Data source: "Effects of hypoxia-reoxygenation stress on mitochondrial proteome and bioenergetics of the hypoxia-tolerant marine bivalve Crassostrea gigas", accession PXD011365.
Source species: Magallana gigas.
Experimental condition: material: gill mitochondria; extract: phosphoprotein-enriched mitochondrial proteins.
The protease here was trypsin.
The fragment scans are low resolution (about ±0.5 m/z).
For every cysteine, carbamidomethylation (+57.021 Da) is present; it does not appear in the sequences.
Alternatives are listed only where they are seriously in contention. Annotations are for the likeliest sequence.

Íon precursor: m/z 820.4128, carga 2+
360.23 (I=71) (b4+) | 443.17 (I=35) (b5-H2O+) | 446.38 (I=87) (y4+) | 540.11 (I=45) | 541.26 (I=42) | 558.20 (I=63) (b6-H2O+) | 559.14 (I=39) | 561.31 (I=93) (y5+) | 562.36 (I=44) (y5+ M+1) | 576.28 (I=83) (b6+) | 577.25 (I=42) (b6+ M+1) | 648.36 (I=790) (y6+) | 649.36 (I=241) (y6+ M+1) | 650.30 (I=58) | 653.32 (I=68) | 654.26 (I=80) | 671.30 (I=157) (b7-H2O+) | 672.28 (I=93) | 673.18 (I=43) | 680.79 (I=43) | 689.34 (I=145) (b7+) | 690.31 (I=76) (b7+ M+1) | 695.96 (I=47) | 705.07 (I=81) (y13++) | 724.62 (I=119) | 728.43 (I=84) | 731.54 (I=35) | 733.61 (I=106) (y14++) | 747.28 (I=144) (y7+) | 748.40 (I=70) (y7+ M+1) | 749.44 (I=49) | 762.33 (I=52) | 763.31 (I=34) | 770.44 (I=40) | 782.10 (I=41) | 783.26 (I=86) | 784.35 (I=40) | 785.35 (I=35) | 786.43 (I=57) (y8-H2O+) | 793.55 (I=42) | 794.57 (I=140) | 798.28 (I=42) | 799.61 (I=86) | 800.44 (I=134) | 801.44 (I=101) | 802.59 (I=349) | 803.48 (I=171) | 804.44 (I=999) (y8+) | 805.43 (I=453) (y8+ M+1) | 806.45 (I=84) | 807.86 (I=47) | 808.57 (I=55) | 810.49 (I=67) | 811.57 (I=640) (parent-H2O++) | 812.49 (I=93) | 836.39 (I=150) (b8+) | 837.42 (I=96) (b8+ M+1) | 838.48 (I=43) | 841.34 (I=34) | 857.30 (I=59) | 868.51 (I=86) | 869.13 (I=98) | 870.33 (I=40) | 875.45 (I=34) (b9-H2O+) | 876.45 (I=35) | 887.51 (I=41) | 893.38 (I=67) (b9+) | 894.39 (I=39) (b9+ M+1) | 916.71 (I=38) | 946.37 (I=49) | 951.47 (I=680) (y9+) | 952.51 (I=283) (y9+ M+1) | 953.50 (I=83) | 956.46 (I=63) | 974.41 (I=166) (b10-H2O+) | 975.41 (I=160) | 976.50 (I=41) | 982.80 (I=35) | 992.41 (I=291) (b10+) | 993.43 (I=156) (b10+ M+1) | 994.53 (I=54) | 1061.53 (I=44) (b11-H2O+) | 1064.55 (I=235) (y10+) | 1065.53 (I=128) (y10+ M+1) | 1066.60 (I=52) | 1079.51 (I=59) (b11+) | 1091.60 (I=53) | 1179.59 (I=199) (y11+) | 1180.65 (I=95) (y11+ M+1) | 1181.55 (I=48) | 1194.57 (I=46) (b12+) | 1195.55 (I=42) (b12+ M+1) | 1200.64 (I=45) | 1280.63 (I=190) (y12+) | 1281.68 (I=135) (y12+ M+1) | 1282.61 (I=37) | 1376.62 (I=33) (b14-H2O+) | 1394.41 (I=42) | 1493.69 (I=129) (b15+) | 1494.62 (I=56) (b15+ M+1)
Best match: SSGQTDLFGVSDTVVK 0.99
Modifications: none
Molecular formula: C70H114N18O27
Calculated mass: 1638.8101 Da
Precursor mass error: +0.6 ppm
Bonds covered: 12 of 15
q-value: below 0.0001
Neutral mass: 1638.811 Da
Order not fixed by the main ion series: T13-V15